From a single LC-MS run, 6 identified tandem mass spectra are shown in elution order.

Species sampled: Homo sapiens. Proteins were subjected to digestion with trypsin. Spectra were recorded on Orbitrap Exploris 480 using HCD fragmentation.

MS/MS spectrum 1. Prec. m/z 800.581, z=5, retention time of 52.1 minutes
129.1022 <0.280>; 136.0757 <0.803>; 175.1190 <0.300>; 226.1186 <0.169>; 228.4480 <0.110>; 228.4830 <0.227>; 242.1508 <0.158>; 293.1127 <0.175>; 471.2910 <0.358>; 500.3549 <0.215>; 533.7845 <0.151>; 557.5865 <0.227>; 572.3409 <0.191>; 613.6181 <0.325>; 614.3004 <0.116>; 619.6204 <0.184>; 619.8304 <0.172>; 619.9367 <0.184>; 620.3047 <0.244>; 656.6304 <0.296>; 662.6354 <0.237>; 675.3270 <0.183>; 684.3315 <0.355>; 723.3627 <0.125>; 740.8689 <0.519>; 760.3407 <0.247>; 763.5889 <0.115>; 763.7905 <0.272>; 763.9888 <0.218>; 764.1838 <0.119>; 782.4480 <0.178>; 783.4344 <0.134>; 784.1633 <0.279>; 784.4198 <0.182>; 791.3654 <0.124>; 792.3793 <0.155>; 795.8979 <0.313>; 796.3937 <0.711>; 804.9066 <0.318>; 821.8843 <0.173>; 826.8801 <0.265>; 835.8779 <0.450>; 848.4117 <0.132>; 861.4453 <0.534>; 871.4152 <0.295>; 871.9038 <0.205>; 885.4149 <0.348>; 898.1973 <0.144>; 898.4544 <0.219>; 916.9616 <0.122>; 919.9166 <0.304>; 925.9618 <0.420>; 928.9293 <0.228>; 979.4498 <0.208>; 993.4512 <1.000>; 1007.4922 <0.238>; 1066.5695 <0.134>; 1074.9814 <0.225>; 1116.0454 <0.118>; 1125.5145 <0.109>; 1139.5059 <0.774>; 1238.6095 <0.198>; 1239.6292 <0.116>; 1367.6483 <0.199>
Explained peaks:
m/z 136.0757: imm Y
m/z 175.1190: y1
m/z 242.1508: internal LQ
m/z 293.1127: internal EY
m/z 500.3549: y4
m/z 533.7845: y9++
m/z 557.5865: b16+++
m/z 619.6204: b18+++
m/z 662.6354: b19+++
m/z 675.3270: y12-H2O++
m/z 684.3315: y12++
m/z 740.8689: y13++
m/z 782.4480: y7-H2O
m/z 783.4344: y7-NH3
m/z 795.8979: y14-H2O++
m/z 796.3937: y14-NH3++
m/z 804.9066: y14++
m/z 826.8801: b16-H2O++
m/z 835.8779: b16++
m/z 861.4453: y15++
m/z 885.4149: b17++
m/z 916.9616: y16-H2O++
m/z 919.9166: b18-H2O++
m/z 925.9618: y16++
m/z 928.9293: b18++
m/z 993.4512: b19++
m/z 1007.4922: y17++
m/z 1066.5695: y9
m/z 1074.9814: b20++
m/z 1139.5059: b10
m/z 1238.6095: y11
m/z 1367.6483: y12
Putative IDs:
1. SRLQEEGHSDRGSSGSVSEYEIQIEGDHEQGDLLVR [probable]

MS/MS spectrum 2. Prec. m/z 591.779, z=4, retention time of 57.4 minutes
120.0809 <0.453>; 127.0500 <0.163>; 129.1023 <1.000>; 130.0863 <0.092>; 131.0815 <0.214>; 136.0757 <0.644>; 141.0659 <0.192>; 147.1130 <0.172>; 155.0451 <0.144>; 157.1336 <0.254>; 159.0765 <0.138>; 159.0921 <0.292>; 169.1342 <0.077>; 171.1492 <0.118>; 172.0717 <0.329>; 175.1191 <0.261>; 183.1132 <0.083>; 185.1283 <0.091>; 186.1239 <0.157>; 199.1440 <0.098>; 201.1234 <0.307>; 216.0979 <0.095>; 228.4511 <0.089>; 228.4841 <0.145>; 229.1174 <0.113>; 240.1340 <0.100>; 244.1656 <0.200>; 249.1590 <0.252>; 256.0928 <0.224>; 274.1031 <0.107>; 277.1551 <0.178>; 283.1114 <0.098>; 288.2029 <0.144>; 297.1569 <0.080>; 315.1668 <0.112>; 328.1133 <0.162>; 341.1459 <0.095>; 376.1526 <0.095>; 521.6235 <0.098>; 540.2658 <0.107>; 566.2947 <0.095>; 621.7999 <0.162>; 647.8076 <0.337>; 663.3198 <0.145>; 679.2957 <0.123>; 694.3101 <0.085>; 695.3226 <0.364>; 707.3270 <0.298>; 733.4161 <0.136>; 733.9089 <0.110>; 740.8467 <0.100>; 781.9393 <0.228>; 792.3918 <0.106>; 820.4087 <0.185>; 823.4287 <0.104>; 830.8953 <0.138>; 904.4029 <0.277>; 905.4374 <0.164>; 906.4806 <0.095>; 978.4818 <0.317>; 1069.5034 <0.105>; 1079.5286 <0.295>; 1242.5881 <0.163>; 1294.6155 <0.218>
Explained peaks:
m/z 136.0757: imm Y
m/z 155.0451: b2-NH3
m/z 159.0921: imm W
m/z 172.0717: b2
m/z 175.1191: y1
m/z 297.1569: internal NLS-H2O
m/z 315.1668: internal NLS
m/z 328.1133: internal PDD
m/z 341.1459: internal PQD
m/z 566.2947: y4
m/z 647.8076: y10++
m/z 740.8467: y11++
m/z 823.4287: y6
m/z 904.4029: y14++
m/z 1069.5034: y8
m/z 1294.6155: y10
Putative IDs:
1. GNLSGKPDDWPQDMKEYVER [probable]
Further peaks fit a co-eluting peptide: GTDIM(ox)YTGTLDCWRK [z=3] - y1 147.1130, b2 159.0765, b3 274.1031, y5 707.3270, y6 820.4087, y8 978.4818, y9 1079.5286, y10 1242.5881

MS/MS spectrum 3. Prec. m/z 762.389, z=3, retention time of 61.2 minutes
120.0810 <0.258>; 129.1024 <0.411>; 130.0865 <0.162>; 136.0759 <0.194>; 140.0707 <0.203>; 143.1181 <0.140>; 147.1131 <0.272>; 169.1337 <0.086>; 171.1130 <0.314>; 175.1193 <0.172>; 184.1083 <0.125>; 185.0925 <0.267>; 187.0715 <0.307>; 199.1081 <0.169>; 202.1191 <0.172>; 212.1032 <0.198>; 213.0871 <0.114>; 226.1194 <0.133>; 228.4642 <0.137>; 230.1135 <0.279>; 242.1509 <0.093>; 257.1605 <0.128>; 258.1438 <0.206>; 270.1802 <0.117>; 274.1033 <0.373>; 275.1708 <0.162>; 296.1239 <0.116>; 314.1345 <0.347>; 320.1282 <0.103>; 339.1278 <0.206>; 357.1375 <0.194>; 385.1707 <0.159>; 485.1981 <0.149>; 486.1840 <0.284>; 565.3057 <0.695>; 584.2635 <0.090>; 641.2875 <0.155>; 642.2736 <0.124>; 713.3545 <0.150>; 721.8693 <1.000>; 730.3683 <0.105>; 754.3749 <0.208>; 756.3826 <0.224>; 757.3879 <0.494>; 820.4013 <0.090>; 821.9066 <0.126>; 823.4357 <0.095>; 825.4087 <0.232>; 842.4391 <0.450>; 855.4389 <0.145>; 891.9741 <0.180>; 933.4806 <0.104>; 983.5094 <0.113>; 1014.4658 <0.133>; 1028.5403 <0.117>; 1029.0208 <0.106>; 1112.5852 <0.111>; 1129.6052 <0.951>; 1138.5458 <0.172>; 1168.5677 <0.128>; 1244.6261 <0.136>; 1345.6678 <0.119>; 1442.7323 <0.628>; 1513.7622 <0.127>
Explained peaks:
m/z 129.1024: y1-H2O
m/z 130.0865: y1-NH3
m/z 143.1181: internal GL-CO
m/z 147.1131: y1
m/z 171.1130: internal GL
m/z 187.0715: internal GE
m/z 199.1081: internal PT
m/z 202.1191: a2
m/z 212.1032: b2-H2O
m/z 213.0871: b2-NH3
m/z 230.1135: b2
m/z 242.1509: internal GLA
m/z 257.1605: y2-H2O
m/z 258.1438: y2-NH3
m/z 270.1802: internal VGL
m/z 274.1033: internal SGE
m/z 275.1708: y2
m/z 296.1239: internal PTD-H2O
m/z 314.1345: internal PTD
m/z 357.1375: b4-NH3
m/z 385.1707: internal APTD
m/z 485.1981: b5-H2O
m/z 486.1840: b5-NH3
m/z 565.3057: y9++
m/z 584.2635: b6-H2O
m/z 641.2875: b7-H2O
m/z 642.2736: b7-NH3
m/z 713.3545: y12-NH3++
m/z 721.8693: y12++
m/z 754.3749: b8-H2O
m/z 756.3826: parent-H2O+++
m/z 757.3879: y13++
m/z 820.4013: y6
m/z 825.4087: b9-H2O
m/z 842.4391: y15++
m/z 891.9741: y16++
m/z 933.4806: y7
m/z 1112.5852: y9-NH3
m/z 1129.6052: y9
m/z 1138.5458: b12-H2O
m/z 1244.6261: y10
m/z 1345.6678: y11
m/z 1442.7323: y12
m/z 1513.7622: y13
Putative IDs:
1. QTSGEVGLAPTDPVLREMEQK [confident]

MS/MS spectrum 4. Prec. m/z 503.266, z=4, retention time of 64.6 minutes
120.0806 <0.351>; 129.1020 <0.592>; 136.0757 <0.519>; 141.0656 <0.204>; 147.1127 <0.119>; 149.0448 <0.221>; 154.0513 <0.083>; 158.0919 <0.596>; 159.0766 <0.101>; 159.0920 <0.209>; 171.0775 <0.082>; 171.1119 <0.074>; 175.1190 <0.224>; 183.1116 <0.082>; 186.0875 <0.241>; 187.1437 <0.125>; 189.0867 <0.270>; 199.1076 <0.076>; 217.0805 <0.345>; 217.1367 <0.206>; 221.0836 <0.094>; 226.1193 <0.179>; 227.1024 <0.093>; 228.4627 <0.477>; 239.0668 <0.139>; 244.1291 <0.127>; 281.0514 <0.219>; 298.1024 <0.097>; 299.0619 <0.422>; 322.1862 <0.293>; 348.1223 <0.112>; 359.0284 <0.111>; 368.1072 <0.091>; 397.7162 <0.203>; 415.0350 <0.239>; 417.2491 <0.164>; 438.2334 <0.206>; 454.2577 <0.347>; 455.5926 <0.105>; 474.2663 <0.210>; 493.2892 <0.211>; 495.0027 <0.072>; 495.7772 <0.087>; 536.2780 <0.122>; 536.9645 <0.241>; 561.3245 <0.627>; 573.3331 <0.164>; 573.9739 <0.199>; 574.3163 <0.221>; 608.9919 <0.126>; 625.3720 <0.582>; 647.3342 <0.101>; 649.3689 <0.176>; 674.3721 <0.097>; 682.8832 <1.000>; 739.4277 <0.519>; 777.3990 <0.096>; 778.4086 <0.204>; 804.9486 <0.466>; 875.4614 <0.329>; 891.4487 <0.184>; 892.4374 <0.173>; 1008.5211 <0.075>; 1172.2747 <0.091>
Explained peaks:
m/z 120.0806: imm F
m/z 141.0656: internal AS-H2O
m/z 158.0919: a2
m/z 159.0766: internal AS
m/z 175.1190: y1
m/z 186.0875: b2
m/z 189.0867: internal SE-CO
m/z 217.0805: internal SE
m/z 244.1291: internal DK
m/z 348.1223: internal SEM
m/z 397.7162: y6++
m/z 417.2491: y10+++
m/z 454.2577: y7++
m/z 455.5926: y11+++
m/z 493.2892: y12+++
m/z 495.7772: y8-H2O++
m/z 536.9645: y13+++
m/z 561.3245: y9++
m/z 608.9919: y15+++
m/z 625.3720: y10++
m/z 674.3721: y11-NH3++
m/z 682.8832: y11++
m/z 739.4277: y12++
m/z 777.3990: y6-NH3
m/z 804.9486: y13++
Putative IDs:
1. NASEMIDKLTLTFNRTR [confident]

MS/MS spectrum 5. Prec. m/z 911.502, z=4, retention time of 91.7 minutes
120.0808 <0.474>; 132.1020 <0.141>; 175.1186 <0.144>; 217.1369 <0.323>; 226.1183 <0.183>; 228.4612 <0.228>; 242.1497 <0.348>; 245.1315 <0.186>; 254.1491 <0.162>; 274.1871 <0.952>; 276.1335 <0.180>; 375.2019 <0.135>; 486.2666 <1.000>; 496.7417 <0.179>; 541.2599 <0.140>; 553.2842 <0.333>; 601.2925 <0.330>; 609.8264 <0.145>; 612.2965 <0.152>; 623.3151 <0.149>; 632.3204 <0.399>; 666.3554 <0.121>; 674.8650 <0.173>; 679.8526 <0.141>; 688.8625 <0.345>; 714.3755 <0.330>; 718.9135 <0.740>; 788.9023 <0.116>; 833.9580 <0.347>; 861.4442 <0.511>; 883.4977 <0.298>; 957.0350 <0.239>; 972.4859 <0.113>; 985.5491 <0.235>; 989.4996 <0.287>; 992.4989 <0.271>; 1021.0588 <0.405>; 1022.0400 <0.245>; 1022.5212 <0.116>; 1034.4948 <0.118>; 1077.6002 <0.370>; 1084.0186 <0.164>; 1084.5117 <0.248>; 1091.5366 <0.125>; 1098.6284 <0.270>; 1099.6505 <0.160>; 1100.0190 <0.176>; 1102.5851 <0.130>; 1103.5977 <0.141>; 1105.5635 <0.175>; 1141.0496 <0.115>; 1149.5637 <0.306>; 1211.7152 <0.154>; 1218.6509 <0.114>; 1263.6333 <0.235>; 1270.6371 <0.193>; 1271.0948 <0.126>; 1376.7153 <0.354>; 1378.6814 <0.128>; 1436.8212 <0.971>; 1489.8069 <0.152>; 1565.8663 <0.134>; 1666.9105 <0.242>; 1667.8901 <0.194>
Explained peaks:
m/z 120.0808: imm F
m/z 226.1183: internal PQ
m/z 242.1497: internal QI
m/z 254.1491: b3-H2O
m/z 276.1335: internal GAF
m/z 375.2019: internal GAFV
m/z 623.3151: b12-H2O++
m/z 632.3204: b12++
m/z 679.8526: b13-H2O++
m/z 688.8625: b13++
m/z 718.9135: y12++
m/z 833.9580: y14++
m/z 883.4977: y15++
m/z 957.0350: y16++
m/z 985.5491: y8
m/z 1021.0588: y18++
m/z 1077.6002: y19++
m/z 1098.6284: y9
m/z 1211.7152: y10
m/z 1263.6333: b12
m/z 1376.7153: b13
m/z 1436.8212: y12
m/z 1489.8069: b14
m/z 1565.8663: y13
m/z 1666.9105: y14
Putative IDs:
1. ASLPNLSHVTENLIIGAFVTEPQIIQERPLTNK [probable]

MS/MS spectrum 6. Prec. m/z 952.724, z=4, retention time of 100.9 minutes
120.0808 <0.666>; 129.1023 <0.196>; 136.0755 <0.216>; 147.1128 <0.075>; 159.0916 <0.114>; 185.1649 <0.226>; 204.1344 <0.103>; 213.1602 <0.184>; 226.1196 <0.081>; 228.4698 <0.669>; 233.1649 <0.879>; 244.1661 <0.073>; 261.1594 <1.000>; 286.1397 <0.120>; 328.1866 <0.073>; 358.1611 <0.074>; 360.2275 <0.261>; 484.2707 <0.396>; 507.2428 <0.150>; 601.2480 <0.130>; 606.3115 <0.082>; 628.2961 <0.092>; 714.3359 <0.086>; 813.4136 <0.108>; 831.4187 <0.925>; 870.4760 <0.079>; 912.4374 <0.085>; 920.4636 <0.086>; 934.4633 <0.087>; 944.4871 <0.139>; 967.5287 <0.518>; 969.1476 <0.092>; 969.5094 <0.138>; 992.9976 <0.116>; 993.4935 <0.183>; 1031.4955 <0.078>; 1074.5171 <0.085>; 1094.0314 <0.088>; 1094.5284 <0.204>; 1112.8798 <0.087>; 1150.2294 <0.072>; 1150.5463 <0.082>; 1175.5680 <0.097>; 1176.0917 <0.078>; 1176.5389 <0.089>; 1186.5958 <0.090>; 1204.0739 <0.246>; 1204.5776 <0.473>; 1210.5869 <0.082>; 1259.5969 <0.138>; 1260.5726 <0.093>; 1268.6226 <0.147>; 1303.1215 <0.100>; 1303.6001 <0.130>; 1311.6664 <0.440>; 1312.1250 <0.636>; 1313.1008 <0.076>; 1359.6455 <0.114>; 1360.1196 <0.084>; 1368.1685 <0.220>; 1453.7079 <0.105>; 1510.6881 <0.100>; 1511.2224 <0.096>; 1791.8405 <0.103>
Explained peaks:
m/z 120.0808: imm F
m/z 129.1023: y1-H2O
m/z 136.0755: imm Y
m/z 147.1128: y1
m/z 185.1649: internal LV-CO
m/z 204.1344: y2
m/z 213.1602: internal LV
m/z 226.1196: internal PQ
m/z 233.1649: a2
m/z 261.1594: b2
m/z 286.1397: internal DGL
m/z 328.1866: internal VLD
m/z 358.1611: internal LDE
m/z 360.2275: b3
m/z 507.2428: y5
m/z 606.3115: y6
m/z 628.2961: internal PQVTSD
m/z 813.4136: y8-H2O
m/z 831.4187: y8
m/z 912.4374: y24+++
m/z 944.4871: y9
m/z 969.1476: y26+++
m/z 992.9976: y17++
m/z 993.4935: y17++ iso1
m/z 1094.0314: y19++
m/z 1094.5284: y19++ iso1
m/z 1150.2294: y31+++
m/z 1175.5680: y20++
m/z 1186.5958: y11
m/z 1204.0739: y21++
m/z 1204.5776: y21++ iso1
m/z 1259.5969: y22-NH3++
m/z 1303.1215: b23-NH3++
m/z 1359.6455: b24-H2O++
m/z 1360.1196: b24-NH3++
m/z 1368.1685: y24++
Putative IDs:
1. FLVLDEADGLLSQGYSDFINRMHNQIPQVTSDGK [probable]